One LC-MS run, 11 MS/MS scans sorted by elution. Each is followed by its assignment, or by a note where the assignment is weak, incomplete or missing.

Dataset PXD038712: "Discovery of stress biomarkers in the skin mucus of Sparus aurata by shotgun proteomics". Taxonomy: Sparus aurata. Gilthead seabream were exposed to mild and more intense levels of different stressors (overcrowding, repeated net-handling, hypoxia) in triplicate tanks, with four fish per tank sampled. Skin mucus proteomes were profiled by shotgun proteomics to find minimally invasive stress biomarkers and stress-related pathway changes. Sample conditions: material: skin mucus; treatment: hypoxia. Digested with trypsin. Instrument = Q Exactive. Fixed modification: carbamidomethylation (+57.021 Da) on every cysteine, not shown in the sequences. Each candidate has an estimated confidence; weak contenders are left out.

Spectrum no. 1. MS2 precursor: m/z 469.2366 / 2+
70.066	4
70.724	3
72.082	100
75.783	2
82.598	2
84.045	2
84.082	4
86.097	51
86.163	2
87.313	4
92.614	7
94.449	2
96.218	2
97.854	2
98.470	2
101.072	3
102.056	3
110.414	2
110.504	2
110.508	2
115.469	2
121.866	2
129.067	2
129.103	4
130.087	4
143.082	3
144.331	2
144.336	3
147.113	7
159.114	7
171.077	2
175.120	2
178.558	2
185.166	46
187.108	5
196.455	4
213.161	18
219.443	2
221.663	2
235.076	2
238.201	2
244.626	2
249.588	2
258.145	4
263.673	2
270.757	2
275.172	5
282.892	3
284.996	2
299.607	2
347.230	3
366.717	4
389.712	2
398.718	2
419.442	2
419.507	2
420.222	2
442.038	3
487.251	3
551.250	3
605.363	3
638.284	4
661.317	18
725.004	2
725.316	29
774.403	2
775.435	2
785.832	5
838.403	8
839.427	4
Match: VLSSM(ox)EQK
Chance of being right: 0.99
Runners-up: n/a
Calculated monoisotopic mass: 936.4586 Da
Intensity explained: 71%
Bond coverage: 6 of 7
Organism: Sparus aurata
Observed mass: 936.459 Da
Marked peaks: 72.082 = immonium V; 84.045 = immonium E-H2O; 84.082 = immonium K-NH3; 86.097 = immonium L/I; 101.072 = immonium Q; 102.056 = immonium E; 129.103 = y1-H2O+; 130.087 = y1-NH3+; 147.113 = y1+; 185.166 = a2+; 213.161 = b2+; 235.076 = int(SM(ox)); 258.145 = y2-NH3+; 275.172 = y2+; 487.251 = y4-CH4SO+; 551.250 = y4+; 638.284 = y5+; 661.317 = y6-CH4SO+; 725.316 = y6+; 774.403 = y7-CH4SO+; 838.403 = y7+

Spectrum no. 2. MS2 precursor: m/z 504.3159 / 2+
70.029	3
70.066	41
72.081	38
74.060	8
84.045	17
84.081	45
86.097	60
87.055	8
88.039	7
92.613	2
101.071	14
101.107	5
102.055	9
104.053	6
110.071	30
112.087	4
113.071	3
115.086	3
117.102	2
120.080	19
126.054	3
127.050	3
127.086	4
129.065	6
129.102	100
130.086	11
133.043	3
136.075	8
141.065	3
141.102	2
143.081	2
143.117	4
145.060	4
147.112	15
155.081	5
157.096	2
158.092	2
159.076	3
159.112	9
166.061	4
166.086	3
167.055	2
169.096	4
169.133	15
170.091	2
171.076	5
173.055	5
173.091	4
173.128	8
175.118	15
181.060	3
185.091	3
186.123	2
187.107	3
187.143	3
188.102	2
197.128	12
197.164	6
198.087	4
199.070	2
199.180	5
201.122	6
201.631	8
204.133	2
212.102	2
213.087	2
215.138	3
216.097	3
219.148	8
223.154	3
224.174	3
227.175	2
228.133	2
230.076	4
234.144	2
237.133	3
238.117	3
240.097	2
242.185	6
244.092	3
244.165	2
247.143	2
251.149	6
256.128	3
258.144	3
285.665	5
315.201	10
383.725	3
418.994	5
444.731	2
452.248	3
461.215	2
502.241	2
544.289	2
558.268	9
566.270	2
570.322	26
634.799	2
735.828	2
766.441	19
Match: KIPVPSAPAK
Chance of being right: 0.90
Runners-up: n/a
Calculated monoisotopic mass: 1006.6175 Da
Intensity explained: 50%
Bond coverage: 4 of 9
Organism: Sparus aurata
Observed mass: 1006.617 Da
Marked peaks: 70.066 = immonium P; 72.081 = immonium V; 84.081 = immonium K-NH3; 86.097 = immonium L/I; 101.107 = a1+; 129.102 = y1-H2O+; 130.086 = y1-NH3+; 147.112 = y1+; 201.122 = y2-NH3+; 224.174 = b2-H2O+; 228.133 = y5-H2O++; 238.117 = int(PSA-H2O); 242.185 = b2+; 256.128 = int(PSA); 285.665 = y6++; 315.201 = y3+; 383.725 = y8++; 452.248 = int(PVPSA); 570.322 = y6+; 766.441 = y8+

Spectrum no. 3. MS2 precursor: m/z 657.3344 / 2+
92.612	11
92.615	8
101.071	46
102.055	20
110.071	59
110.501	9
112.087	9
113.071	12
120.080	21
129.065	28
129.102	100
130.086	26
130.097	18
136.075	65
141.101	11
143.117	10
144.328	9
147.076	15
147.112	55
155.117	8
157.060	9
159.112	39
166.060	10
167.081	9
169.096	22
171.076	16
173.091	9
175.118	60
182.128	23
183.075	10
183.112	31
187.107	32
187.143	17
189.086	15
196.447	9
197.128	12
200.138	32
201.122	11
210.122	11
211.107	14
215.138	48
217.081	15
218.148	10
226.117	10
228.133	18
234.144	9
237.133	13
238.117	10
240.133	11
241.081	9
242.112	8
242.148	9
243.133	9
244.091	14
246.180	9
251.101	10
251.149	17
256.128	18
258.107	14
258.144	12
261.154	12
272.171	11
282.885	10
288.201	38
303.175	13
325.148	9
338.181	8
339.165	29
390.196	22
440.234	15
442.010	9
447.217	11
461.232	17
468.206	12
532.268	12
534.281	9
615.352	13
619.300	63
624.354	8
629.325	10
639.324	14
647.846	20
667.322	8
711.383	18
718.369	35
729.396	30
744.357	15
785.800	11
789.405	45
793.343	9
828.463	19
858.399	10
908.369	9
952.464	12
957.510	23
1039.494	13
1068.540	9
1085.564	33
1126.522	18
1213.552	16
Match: KGLHTVCGAGDAK
Chance of being right: 0.60
Runners-up: something else 0.40
Observed mass: 1312.654 Da
Marked peaks: 110.071 = immonium H; 129.102 = y1-H2O+; 130.086 = y1-NH3+; 147.112 = y1+; 169.096 = b2-NH3+; 200.138 = y2-H2O+; 201.122 = y2-NH3+; 218.148 = y2+; 390.196 = y4+; 461.232 = y5+

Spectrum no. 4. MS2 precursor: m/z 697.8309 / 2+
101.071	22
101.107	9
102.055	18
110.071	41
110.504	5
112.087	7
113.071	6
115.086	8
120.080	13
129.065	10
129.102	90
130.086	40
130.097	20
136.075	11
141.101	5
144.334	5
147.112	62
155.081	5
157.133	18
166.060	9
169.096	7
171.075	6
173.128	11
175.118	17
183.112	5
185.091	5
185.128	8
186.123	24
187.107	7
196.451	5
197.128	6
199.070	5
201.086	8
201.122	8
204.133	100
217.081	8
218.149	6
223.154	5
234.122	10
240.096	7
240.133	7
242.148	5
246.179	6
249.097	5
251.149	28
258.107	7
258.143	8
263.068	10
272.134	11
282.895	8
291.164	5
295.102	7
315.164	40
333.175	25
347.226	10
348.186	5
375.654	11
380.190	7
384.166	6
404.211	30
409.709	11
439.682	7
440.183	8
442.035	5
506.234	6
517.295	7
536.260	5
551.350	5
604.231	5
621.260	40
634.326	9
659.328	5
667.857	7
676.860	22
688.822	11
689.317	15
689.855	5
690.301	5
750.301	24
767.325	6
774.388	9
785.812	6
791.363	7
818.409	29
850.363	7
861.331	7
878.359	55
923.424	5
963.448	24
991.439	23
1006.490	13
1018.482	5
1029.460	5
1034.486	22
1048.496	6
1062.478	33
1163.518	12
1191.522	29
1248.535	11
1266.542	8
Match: RDFSDEQLAEGK
Chance of being right: 0.99
Runners-up: n/a
Calculated monoisotopic mass: 1393.6474 Da
Intensity explained: 64%
Bond coverage: 9 of 11
Observed mass: 1393.647 Da
Marked peaks: 101.071 = immonium Q; 101.107 = immonium K; 102.055 = immonium E; 112.087 = immonium R-NH3; 120.080 = immonium F; 129.102 = y1-H2O+; 130.086 = y1-NH3+; 147.112 = y1+; 157.133 = int(LA-CO); 185.128 = int(LA); 186.123 = y2-H2O+; 187.107 = y2-NH3+; 201.086 = int(AE); 204.133 = y2+; 240.096 = int(EQ-H2O); 242.148 = int(QL); 258.107 = int(EQ); 272.134 = b2+; 315.164 = y3-H2O+; 333.175 = y3+; 375.654 = b6++; 404.211 = y4+; 439.682 = b7++; 440.183 = b7++ iso1; 506.234 = b4+; 517.295 = y5+; 604.231 = b5-NH3+; 621.260 = b5+; 688.822 = parent-H2O++; 689.317 = parent-NH3++; 750.301 = b6+; 774.388 = y7+; 850.363 = a7+; 861.331 = b7-NH3+; 878.359 = b7+; 963.448 = a8+; 991.439 = b8+; 1034.486 = a9+; 1062.478 = b9+; 1163.518 = a10+; 1191.522 = b10+; 1248.535 = b11+

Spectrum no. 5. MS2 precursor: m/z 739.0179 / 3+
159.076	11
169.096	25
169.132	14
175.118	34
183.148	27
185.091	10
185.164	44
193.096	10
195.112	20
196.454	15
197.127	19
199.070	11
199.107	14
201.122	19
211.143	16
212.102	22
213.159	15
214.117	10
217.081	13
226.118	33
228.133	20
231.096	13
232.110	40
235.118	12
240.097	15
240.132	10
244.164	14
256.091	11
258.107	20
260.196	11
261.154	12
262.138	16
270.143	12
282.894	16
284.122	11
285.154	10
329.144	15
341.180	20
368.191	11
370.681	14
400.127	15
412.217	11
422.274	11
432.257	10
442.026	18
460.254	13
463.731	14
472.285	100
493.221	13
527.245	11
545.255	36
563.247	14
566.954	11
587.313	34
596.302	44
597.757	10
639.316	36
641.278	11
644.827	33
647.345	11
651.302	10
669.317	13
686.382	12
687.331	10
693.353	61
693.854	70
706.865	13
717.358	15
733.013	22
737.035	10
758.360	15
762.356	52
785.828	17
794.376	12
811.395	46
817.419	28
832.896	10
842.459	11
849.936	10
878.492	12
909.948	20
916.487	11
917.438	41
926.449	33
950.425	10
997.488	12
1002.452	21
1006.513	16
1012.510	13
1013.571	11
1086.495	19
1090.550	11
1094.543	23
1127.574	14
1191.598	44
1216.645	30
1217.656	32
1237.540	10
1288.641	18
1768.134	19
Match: LVSSHSM(ox)HETSSVMVDPVTR
Chance of being right: 0.99
Runners-up: n/a
Calculated monoisotopic mass: 2214.0409 Da
Intensity explained: 23%
Bond coverage: 9 of 19
Organism: Sparus aurata
Observed mass: 2214.032 Da
Marked peaks: 175.118 = y1+; 185.164 = a2+; 213.159 = b2+; 228.133 = y4-NH3++; 285.154 = y5-H2O++; 472.285 = y4+; 563.247 = b10++; 587.313 = y5+; 596.302 = y11++; 597.757 = b11-H2O++; 641.278 = b12-H2O++; 686.382 = y6+; 733.013 = parent-H2O+++; 817.419 = y7+; 916.487 = y8+; 1090.550 = y10+; 1191.598 = y11+

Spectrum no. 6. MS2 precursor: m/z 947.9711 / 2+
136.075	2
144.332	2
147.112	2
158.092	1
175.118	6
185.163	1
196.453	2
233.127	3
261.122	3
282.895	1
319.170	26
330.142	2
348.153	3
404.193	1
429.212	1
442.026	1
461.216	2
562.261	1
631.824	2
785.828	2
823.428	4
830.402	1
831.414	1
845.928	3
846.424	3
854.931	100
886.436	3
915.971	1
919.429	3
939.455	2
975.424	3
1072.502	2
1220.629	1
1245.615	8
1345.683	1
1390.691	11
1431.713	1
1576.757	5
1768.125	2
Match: ADPYSVPARDYLIDGSR
Chance of being right: 0.90
Runners-up: n/a
Calculated monoisotopic mass: 1893.9221 Da
Intensity explained: 81%
Bond coverage: 5 of 16
Organism: Sparus aurata
Observed mass: 1893.928 Da
Marked peaks: 136.075 = immonium Y; 158.092 = y1-NH3+; 175.118 = y1+; 233.127 = int(PY-CO); 261.122 = int(PY); 319.170 = y3+; 330.142 = int(PYS-H2O); 348.153 = int(PYS); 461.216 = y8-NH3++; 631.824 = y11++; 823.428 = y7+; 845.928 = y15-H2O++; 846.424 = y15-NH3++; 854.931 = y15++; 939.455 = parent-NH3++; 1072.502 = b10+; 1245.615 = y11-NH3+; 1431.713 = y13-NH3+; 1576.757 = b14+

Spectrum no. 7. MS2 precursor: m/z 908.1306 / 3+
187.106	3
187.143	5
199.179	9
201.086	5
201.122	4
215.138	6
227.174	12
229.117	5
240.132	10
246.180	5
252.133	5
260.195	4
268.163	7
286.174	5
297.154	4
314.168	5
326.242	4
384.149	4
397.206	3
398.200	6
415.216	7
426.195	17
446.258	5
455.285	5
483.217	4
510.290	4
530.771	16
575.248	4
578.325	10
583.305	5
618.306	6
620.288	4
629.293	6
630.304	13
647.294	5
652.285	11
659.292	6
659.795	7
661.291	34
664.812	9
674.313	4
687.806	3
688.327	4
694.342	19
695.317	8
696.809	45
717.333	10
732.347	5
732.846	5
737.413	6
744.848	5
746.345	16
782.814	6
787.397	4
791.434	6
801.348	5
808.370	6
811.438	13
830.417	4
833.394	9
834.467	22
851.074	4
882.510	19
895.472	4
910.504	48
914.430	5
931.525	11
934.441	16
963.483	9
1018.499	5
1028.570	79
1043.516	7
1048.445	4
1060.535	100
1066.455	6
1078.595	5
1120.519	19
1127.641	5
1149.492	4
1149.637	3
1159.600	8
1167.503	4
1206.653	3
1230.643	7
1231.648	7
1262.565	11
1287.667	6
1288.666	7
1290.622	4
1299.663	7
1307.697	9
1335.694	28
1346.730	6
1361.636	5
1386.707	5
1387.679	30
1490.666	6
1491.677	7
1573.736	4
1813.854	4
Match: AQRPSSLAVPAAGEPGLWTSQGDAEVK
Chance of being right: 0.99
Runners-up: n/a
Calculated monoisotopic mass: 2721.3722 Da
Intensity explained: 28%
Bond coverage: 13 of 26
Organism: Sparus aurata
Observed mass: 2721.370 Da
Marked peaks: 240.132 = int(PAA); 246.180 = y2+; 268.163 = int(AVP); 297.154 = int(PAAG); 397.206 = int(EPGL); 426.195 = int(PAAGE); 446.258 = y4+; 618.306 = y6+; 694.342 = y13++; 811.438 = b8+; 833.394 = y8+; 882.510 = a9+; 910.504 = b9+; 934.441 = y9+; 1078.595 = b11+; 1120.519 = y10+; 1149.637 = b12+; 1206.653 = b13+; 1290.622 = y12+; 1307.697 = a14+; 1335.694 = b14+; 1387.679 = y13+; 1573.736 = y15+

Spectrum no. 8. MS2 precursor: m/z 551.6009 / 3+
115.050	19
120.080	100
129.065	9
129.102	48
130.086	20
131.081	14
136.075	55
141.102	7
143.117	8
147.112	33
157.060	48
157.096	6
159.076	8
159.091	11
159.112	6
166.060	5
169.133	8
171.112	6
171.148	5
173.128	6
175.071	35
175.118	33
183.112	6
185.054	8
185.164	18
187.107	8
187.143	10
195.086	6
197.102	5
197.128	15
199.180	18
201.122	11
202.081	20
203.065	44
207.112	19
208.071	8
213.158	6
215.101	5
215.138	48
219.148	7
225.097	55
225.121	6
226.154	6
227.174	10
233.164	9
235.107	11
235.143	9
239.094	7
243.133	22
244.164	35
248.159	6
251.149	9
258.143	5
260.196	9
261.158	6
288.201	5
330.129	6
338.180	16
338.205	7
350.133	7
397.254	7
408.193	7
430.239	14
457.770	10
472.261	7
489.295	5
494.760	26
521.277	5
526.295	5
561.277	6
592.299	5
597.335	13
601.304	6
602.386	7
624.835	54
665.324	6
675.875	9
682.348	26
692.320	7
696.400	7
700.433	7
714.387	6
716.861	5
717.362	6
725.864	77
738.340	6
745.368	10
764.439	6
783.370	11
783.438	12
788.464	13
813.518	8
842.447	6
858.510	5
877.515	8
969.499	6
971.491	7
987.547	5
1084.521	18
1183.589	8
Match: SDSDFLEQLESARR
Chance of being right: 0.99
Runners-up: n/a
Calculated monoisotopic mass: 1651.7802 Da
Intensity explained: 33%
Bond coverage: 7 of 13
Organism: Sparus aurata
Observed mass: 1651.781 Da
Marked peaks: 120.080 = immonium F; 175.071 = a2+; 175.118 = y1+; 185.054 = b2-H2O+; 203.065 = b2+; 350.133 = int(SDF); 430.239 = y7++; 472.261 = y4-NH3+; 494.760 = y8++; 601.304 = y5-NH3+; 624.835 = y10++; 682.348 = y11++; 714.387 = y6-NH3+; 716.861 = y12-H2O++; 717.362 = y12-H2O++ iso1; 725.864 = y12++; 783.370 = y13++; 842.447 = y7-NH3+; 971.491 = y8-NH3+
Probably mixed in: SHILM(ox)FLPK (2+, m/z 551.31): 147.112 = y1+; 225.097 = b2+; 244.164 = y2+; 338.180 = b3+; 745.368 = b6+; 764.439 = y6+; 877.515 = y7+

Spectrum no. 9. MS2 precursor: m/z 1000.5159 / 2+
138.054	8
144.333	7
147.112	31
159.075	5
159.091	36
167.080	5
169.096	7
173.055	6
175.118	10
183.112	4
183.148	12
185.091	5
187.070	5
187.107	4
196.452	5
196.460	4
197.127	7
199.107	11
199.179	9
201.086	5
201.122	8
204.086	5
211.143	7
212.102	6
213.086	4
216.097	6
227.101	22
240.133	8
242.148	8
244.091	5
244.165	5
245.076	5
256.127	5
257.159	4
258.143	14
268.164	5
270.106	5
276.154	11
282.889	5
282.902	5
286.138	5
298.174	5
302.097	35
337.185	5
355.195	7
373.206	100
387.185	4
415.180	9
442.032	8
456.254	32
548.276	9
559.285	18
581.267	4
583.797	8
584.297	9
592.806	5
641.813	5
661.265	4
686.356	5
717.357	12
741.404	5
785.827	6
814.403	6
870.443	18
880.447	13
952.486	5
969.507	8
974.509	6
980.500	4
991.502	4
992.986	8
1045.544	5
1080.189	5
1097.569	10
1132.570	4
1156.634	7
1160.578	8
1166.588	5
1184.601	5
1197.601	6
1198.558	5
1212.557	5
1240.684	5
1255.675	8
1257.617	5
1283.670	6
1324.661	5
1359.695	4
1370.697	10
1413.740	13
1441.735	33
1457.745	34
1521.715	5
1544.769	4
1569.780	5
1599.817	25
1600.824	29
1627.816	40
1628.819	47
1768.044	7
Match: RLADWVEVQSVSAWPEK
Chance of being right: 0.99
Runners-up: n/a
Calculated monoisotopic mass: 1999.0163 Da
Intensity explained: 59%
Bond coverage: 12 of 16
Organism: Sparus aurata
Observed mass: 1999.017 Da
Marked peaks: 147.112 = y1+; 159.075 = int(SA); 159.091 = immonium W; 169.096 = int(SV-H2O); 187.070 = int(AD); 187.107 = int(SV); 199.107 = int(PE-CO); 216.097 = int(QS); 227.101 = int(PE); 258.143 = y2-H2O+; 276.154 = y2+; 355.195 = y3-H2O+; 373.206 = y3+; 456.254 = b4+; 559.285 = y4+; 583.797 = b10-H2O++; 584.297 = b10-H2O++ iso1; 592.806 = b10++; 717.357 = y6+; 741.404 = b6+; 870.443 = b7+; 952.486 = b8-NH3+; 969.507 = b8+; 991.502 = parent-H2O++; 1097.569 = b9+; 1166.588 = b10-H2O+; 1184.601 = b10+; 1255.675 = a11+; 1283.670 = b11+; 1370.697 = b12+; 1413.740 = a13+; 1441.735 = b13+; 1544.769 = y13+; 1599.817 = a14+; 1600.824 = a14+ iso1; 1627.816 = b14+; 1628.819 = b14+ iso1

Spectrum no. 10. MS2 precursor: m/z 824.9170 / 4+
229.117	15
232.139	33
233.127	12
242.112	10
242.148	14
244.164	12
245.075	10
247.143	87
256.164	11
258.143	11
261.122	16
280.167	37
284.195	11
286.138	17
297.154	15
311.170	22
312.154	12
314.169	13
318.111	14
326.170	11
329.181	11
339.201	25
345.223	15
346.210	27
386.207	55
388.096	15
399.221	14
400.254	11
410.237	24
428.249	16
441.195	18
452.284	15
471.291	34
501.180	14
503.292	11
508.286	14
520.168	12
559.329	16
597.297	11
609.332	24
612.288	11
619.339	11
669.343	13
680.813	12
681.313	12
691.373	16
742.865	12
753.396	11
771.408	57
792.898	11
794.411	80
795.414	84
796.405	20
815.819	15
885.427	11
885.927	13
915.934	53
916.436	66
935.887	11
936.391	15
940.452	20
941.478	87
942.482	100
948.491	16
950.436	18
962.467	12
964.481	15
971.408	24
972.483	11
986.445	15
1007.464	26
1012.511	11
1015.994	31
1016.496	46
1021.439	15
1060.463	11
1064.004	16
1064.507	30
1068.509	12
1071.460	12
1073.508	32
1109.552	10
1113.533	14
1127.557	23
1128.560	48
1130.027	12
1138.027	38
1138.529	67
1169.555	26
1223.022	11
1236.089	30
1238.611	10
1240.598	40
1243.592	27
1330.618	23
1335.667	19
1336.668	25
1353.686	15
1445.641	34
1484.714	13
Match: LGASVLGIDPVEDSIGTAQLHSSYDPDLRDR
Chance of being right: 0.90
Runners-up: n/a
Calculated monoisotopic mass: 3295.6321 Da
Intensity explained: 37%
Bond coverage: 13 of 30
Organism: Sparus aurata
Observed mass: 3295.639 Da
Marked peaks: 242.148 = b3+; 258.143 = int(ASV); 280.167 = y4++; 284.195 = int(LGI); 286.138 = int(GID); 311.170 = b4-H2O+; 312.154 = int(DPV); 326.170 = int(IDP); 329.181 = b4+; 386.207 = y6++; 399.221 = int(LGID); 400.254 = a5+; 410.237 = b5-H2O+; 428.249 = b5+; 441.195 = int(DPVE); 559.329 = y4+; 597.297 = int(PDLRD); 612.288 = y10++; 680.813 = y11++; 681.313 = y11++ iso1; 753.396 = y6-H2O+; 771.408 = y6+; 915.934 = y16++; 916.436 = y16++ iso1; 972.483 = y17++; 1015.994 = y18++; 1016.496 = y18++ iso1; 1064.507 = y19-H2O++; 1073.508 = y19++; 1138.027 = y20++; 1138.529 = y20++ iso1; 1236.089 = y22++; 1335.667 = b14-H2O+; 1336.668 = b14-H2O+ iso1; 1353.686 = b14+

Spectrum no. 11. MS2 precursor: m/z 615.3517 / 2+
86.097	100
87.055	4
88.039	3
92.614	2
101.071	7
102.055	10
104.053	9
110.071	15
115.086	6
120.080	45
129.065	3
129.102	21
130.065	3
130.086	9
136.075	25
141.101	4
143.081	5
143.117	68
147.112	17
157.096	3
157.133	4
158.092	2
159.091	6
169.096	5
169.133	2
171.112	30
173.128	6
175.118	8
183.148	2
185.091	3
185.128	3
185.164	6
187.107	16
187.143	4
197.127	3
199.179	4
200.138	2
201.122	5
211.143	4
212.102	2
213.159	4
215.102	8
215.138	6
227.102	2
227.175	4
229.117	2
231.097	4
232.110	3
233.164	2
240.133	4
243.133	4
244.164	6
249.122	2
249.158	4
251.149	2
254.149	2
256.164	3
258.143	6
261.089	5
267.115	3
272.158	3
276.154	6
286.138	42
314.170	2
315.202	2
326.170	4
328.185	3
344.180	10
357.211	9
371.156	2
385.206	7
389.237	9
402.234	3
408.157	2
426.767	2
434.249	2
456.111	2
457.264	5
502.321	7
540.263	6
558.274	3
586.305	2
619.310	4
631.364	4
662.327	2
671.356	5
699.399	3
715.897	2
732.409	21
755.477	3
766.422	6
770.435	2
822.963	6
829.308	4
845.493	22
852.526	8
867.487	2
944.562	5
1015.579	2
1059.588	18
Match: AVDVITELLEK
Chance of being right: 0.99
Runners-up: n/a
Calculated monoisotopic mass: 1228.6915 Da
Intensity explained: 63%
Bond coverage: 9 of 10
Organism: Sparus aurata
Observed mass: 1228.689 Da
Marked peaks: 86.097 = immonium L/I; 88.039 = immonium D; 102.055 = immonium E; 129.102 = y1-H2O+; 130.086 = y1-NH3+; 143.117 = a2+; 147.112 = y1+; 171.112 = b2+; 185.164 = int(VI-CO); 187.107 = int(VD-CO); 187.143 = int(IT-CO); 197.127 = int(IT-H2O); 199.179 = int(LL-CO); 213.159 = int(VI); 215.102 = int(VD); 215.138 = int(IT); 227.175 = int(LL); 231.097 = int(TE); 243.133 = int(EL); 258.143 = a3+; 276.154 = y2+; 286.138 = b3+; 314.170 = int(VDV); 326.170 = int(ITE-H2O); 328.185 = int(DVI); 344.180 = int(ITE); 357.211 = a4+; 385.206 = b4+; 389.237 = y3+; 457.264 = int(ITEL); 502.321 = y4+; 631.364 = y5+; 732.409 = y6+; 845.493 = y7+; 944.562 = y8+; 1059.588 = y9+